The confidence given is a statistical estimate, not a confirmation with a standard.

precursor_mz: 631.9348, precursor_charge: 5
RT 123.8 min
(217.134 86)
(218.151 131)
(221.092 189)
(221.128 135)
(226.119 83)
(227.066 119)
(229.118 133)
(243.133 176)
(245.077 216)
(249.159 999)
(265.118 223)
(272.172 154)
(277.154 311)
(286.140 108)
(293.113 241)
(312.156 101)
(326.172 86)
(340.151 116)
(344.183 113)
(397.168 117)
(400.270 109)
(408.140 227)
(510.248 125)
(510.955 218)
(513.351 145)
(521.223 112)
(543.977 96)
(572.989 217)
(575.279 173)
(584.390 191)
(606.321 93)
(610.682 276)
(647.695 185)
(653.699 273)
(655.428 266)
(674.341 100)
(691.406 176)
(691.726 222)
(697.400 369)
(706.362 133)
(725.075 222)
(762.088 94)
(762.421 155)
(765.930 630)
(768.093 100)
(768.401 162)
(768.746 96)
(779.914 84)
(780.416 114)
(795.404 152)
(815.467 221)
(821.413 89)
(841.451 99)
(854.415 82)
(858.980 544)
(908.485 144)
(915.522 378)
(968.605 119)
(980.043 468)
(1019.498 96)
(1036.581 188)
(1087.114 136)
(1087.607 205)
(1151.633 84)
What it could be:
1) LYEDLGYETLELSVHGRPDEALAALKPR [99%]
Modifications: none
Chemical formula: C141H223N37O45
Calculated monoisotopic mass: 3154.6299 Da
Precursor mass error: +2.4 ppm
Matched intensity: 72%
Protein's organism: Cupriavidus metallidurans
Neutral mass: 3154.638 Da
Residues whose order the peaks leave open: L1-Y2, E3-D4, G6-Y7, G16-L22, P27-R28
Peaks accounted for: a2 at 249.159; y14^2+ at 765.930; y16^2+ at 858.980; y18^2+ at 980.043; y17^2+ at 915.522; y13^2+ at 697.400; b2 at 277.154; y17^3+ at 610.682; y18^3+ at 653.699; y6 at 655.428; internal YE at 293.113; internal YED at 408.140; internal YE-28 at 265.118; y20^3+ at 725.075; y15^2+ at 815.467; y14^3+ at 510.955; y16^3+ at 572.989; internal ED at 245.077; y20^2+ 13C at 1087.607; y5 at 584.390; internal GY at 221.092; y19^2+ at 1036.581; internal LE at 243.133; y2 at 272.172; y4 at 513.351; y20^2+ at 1087.114; internal DL at 229.118; internal ED-18 at 227.066; internal ETL at 344.183; b4 at 521.223; y3 at 400.270; internal DLG at 286.140; y21^3+ at 768.093; y23^3+ at 841.451; y15^3+ at 543.977; internal ETL-18 at 326.172; y21^2+ at 1151.633

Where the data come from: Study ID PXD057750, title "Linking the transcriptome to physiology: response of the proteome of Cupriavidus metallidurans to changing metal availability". The biological source of the sample is Cupriavidus metallidurans CH34. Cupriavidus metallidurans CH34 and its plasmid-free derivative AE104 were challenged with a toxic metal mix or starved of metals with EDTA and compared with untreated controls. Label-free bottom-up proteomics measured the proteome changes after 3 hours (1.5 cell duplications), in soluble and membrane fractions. Recorded for this sample: medium: Tris-buffered mineral salt medium with sodium gluconate. Digestion: trypsin. Acquisition: HCD on Orbitrap Exploris 480.